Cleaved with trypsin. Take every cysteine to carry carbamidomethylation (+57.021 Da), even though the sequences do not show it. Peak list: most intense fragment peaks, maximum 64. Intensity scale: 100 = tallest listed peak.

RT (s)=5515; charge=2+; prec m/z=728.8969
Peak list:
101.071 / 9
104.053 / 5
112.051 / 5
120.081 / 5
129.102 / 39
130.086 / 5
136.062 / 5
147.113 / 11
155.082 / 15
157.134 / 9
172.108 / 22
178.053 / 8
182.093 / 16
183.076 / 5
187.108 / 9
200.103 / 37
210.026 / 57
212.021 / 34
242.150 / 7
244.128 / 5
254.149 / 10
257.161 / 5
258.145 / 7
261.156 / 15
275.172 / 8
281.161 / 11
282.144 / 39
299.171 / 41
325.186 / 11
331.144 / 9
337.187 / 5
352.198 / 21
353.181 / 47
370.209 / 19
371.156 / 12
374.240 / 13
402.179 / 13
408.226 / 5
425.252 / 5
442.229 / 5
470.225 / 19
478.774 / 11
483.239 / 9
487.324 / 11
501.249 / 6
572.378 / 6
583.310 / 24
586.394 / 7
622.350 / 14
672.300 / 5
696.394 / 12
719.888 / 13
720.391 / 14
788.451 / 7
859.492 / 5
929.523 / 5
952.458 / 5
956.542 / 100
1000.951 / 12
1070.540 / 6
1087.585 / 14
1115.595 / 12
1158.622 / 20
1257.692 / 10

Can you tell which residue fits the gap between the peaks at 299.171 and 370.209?
A gap of 71.038 fits alanine (A), residue mass 71.037.

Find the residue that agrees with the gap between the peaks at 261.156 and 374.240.
Observed difference: 113.084. Matching residue: leucine or isoleucine (L/I). Residue mass: 113.084.

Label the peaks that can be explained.
y1 +K 147.11, y2 +N 261.16, y3 +I 374.24, y4 +I 487.32, y5 +V 586.39, y7 +SD 788.45, y8 +A 859.49, y9 +P 956.54, y9++ 478.77, y10 +M 1087.59, y11 +A 1158.62, y12 +V 1257.69, b2 +QA 200.10, b3 +V 299.17, b4 +A 370.21, b5 +M 501.25, y1-H2O 129.10, y1-NH3 130.09, y2-NH3 244.13, b2-H2O 182.09, b2-NH3 183.08, b3-H2O 281.16, b3-NH3 282.14, b4-H2O 352.20, b4-NH3 353.18, b5-H2O 483.24, b10-H2O 952.46, a1 101.07, a2 172.11, p-H2O++ 719.89, internal-AVA 242.15, internal-PASD 371.16, internal-PASDV 470.23, internal-PASDVI 583.31, Imm-M 104.05, p-H2O++ M+1 720.39

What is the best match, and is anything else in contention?
QAVAMPASDVIINK
Probability: 99%